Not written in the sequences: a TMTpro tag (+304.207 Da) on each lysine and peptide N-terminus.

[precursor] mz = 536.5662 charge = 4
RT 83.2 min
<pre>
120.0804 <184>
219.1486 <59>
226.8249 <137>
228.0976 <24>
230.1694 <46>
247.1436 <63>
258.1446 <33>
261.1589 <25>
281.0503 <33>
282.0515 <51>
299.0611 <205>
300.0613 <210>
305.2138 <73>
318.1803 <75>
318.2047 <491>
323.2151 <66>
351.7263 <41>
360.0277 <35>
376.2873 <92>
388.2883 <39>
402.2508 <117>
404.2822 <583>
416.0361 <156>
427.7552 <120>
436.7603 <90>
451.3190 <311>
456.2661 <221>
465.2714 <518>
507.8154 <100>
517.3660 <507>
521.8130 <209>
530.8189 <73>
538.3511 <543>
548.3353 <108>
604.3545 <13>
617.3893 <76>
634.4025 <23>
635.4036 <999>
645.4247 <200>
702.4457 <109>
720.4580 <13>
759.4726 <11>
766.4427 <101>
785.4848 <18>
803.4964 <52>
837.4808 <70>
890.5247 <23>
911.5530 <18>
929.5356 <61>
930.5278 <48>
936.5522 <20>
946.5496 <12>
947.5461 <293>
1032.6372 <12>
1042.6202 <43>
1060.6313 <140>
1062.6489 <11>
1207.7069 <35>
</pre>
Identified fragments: y(1)+ +K = 451.3190 | y(2)+ +S = 538.3511 | y(3)+ +P = 635.4036 | y(3)++ = 318.2047 | y(4)+ +M = 766.4427 | y(5)+ +A = 837.4808 | y(6)+ +V = 936.5522 | b(1)+ +V = 404.2822 | b(2)+ +I = 517.3660 | b(3)+ +Q = 645.4247 | b(4)+ +G = 702.4457 | b(5)+ +T = 803.4964 | b(6)+ +S = 890.5247 | b(7)+ +G = 947.5461 | b(8)+ +L = 1060.6313 | b(9)+ +F = 1207.7069 | y(3)-H2O+ = 617.3893 | b(5)-H2O+ = 785.4848 | b(7)-H2O+ = 929.5356 | b(7)-NH3+ = 930.5278 | b(8)-H2O+ = 1042.6202 | a(1)+ = 376.2873 | a(8)+ = 1032.6372 | internal-FV-CO = 219.1486 | internal-FV = 247.1436 | internal-SGL = 258.1446 | internal-LF = 261.1589 | internal-GLF = 318.1803 | immonium F = 120.0804 | cleaved tag = 305.2138
Assignment: VIQGTSGLFVAMPSK
Match confidence: 0.99
Calculated mass: 2142.2368 Da
Mass error: -0.5 ppm
Backbone bonds with an ion: 14 of 14
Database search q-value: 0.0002
Taxon: Bdellovibrio bacteriovorus

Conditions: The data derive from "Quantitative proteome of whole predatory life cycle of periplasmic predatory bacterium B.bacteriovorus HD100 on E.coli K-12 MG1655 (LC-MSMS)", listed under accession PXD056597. Taxonomy: Bdellovibrio bacteriovorus HD100. Sample details: strain: HD100 and K-12 MG1655; material: cell pellet; genotype: wild type; medium: Ca/HEPES buffer. Proteolysis: trypsin. The peptides were measured on Orbitrap Fusion Lumos.